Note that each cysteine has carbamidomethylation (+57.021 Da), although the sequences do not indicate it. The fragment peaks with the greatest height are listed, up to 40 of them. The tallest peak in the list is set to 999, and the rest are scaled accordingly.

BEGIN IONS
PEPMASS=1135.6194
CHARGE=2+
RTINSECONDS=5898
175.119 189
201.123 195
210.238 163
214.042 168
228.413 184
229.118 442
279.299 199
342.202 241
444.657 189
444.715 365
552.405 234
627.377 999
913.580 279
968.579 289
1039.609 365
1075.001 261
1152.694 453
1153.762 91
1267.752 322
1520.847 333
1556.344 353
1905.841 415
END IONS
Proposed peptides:
* DIIEFANTVDLALVEPLLER (90%)
Elemental formula: C103H168N24O33; Mass error: +1.6 ppm; Observed mass: 2269.224 Da
Ions assigned: y1 +R at 175.12, y5 at 627.38, y8 +LVE at 968.58, y9 +A at 1039.61, y10 +L at 1152.69, b2 +DI at 229.12, b3 +I at 342.20, a2 at 201.12

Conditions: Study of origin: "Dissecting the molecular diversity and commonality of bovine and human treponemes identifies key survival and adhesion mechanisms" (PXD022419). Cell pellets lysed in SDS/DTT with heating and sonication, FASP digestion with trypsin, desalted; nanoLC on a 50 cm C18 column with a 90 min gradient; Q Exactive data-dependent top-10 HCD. The sample: material: cell pellet. enzyme=trypsin. These spectra were measured on Q Exactive.